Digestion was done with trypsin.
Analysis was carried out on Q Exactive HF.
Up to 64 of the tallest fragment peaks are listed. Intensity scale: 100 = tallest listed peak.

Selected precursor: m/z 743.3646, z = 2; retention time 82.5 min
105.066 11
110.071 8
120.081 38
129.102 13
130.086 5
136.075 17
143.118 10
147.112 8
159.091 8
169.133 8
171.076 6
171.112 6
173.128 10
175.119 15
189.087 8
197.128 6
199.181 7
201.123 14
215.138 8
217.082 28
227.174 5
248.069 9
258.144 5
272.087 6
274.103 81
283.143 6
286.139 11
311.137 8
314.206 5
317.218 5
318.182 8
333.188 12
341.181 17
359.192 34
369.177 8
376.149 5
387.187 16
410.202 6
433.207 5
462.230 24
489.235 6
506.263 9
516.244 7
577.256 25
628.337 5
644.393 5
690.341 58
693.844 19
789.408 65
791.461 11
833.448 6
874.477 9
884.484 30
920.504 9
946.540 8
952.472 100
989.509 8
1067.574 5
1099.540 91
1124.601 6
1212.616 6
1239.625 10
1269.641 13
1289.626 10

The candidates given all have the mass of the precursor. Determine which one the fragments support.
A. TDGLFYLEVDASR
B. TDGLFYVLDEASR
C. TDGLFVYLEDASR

B - TDGLFYVLDEASR. b and y ions with a match: 10 for A, 13 for B and 11 for C.

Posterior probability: 0.99
Peak identities: 952.472 = y8, 1099.540 = y9, 274.103 = b3, 789.408 = y7, 690.341 = y6, 120.081 = immonium F, 359.192 = a4, 217.082 = b2, 577.256 = y5, 462.230 = y4, 136.075 = immonium Y, 387.187 = b4, 175.119 = y1, 1269.641 = y11, 333.188 = y3, 286.139 = internal DGL, 143.118 = internal GL-CO, 311.137 = internal FY, 318.182 = internal GLF, 369.177 = b4-H2O, 189.087 = a2, 516.244 = b5-H2O, 1212.616 = y10, 283.143 = internal FY-CO, 171.112 = internal GL, 433.207 = internal DGLF